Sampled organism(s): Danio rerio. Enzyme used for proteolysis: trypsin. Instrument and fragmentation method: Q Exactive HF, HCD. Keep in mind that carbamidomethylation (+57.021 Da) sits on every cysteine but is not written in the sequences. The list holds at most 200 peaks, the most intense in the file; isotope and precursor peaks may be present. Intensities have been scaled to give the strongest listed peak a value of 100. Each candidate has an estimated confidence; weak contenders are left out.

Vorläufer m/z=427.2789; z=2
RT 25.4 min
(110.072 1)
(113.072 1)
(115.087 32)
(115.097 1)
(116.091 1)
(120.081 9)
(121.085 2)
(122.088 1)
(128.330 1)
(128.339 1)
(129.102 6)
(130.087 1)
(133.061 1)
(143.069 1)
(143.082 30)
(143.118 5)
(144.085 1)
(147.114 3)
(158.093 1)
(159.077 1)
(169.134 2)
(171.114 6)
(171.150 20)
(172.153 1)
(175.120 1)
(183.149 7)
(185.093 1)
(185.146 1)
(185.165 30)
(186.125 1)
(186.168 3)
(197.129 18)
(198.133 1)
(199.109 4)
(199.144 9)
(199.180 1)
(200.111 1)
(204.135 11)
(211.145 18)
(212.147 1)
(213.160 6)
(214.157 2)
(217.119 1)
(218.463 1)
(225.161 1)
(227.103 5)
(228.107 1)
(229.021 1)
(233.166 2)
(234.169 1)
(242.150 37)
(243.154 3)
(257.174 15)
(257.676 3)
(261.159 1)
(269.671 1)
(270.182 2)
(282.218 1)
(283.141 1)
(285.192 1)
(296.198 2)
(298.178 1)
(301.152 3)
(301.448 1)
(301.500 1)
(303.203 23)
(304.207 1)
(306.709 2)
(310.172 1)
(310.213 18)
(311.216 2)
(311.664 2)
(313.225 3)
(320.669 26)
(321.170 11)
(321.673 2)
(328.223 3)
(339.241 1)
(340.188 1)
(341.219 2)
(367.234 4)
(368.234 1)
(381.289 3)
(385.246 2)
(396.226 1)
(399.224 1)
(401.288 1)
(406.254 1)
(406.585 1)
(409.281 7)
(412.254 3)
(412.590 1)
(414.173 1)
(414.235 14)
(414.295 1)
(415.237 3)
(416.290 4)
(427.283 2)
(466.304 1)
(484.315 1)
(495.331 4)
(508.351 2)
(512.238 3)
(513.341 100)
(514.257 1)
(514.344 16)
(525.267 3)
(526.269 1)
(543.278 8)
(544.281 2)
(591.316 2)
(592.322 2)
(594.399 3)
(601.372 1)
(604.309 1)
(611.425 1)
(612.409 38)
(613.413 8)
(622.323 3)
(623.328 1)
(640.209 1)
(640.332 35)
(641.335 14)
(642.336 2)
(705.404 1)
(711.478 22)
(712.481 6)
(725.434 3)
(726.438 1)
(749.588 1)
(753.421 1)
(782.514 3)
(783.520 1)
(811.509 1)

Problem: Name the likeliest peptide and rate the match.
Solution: AAVVPLVGK (0.99)

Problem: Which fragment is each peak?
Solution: a2 at 115.087 | a2 isotope at 116.091 | y1-H2O at 129.102 | y1-NH3 at 130.087 | b2 at 143.082 | internal AV-CO at 143.118 | b2 isotope at 144.085 | y1 at 147.114 | internal VP-CO at 169.134 | internal AV at 171.114 | internal VV-CO at 171.150 | internal VV-CO isotope at 172.153 | internal PL-CO at 183.149 | internal LV-CO at 185.165 | y2-H2O at 186.125 | internal LV-CO isotope at 186.168 | internal VP at 197.129 | internal VP isotope at 198.133 | internal VV at 199.144 | y2 at 204.135 | internal PL at 211.145 | internal PL isotope at 212.147 | internal LV at 213.160 | a3 at 214.157 | b3 at 242.150 | b3 isotope at 243.154 | y5 2+ at 257.174 | y5 2+ isotope at 257.676 | internal AVV at 270.182 | y3-H2O at 285.192 | internal VVP at 296.198 | y3 at 303.203 | y3 isotope at 304.207 | y6 2+ at 306.709 | internal VPL at 310.213 | internal VPL isotope at 311.216 | a4 at 313.225 | b4 at 341.219 | internal AVVP at 367.234 | internal AVVP isotope at 368.234 | internal VVPL at 409.281 | y4 at 416.290 | p 2+ at 427.283 | y5 at 513.341 | y5 isotope at 514.344 | y6 at 612.409 | y6 isotope at 613.413 | y7 at 711.478 | y7 isotope at 712.481 | y8 at 782.514 | y8 isotope at 783.520